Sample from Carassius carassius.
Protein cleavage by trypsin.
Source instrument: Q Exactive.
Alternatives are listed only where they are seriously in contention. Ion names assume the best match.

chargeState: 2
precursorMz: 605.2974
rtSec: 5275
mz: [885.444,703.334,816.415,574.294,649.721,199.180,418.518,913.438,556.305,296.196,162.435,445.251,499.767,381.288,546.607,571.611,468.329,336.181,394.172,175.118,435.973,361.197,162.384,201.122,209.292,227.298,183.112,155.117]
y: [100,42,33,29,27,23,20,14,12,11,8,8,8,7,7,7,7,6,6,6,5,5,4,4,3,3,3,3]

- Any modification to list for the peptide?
  Yes, record phosphorylation on S3.

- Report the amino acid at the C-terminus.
  Residue: arginine (R).

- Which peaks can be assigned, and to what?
  175.118 (y(1)); 445.251 (y(4)); 574.294 (y(5)); 703.334 (y(6)); 816.415 (y(7)); 394.172 (b(3)); 885.444 (y(8)-H3PO4); 499.767 (y(9)-H3PO4^2); 296.196 (b(3)-H3PO4); 199.180 (a(2)); 556.305 (precursor-H3PO4^2)

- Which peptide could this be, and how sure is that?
  LLS(ph)LEEAQAR (0.99)

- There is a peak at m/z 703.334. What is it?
  That's y(6) at m/z 703.334, in other words the last 6 residues (EEAQAR), charge 1+.

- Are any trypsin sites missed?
  No site was missed.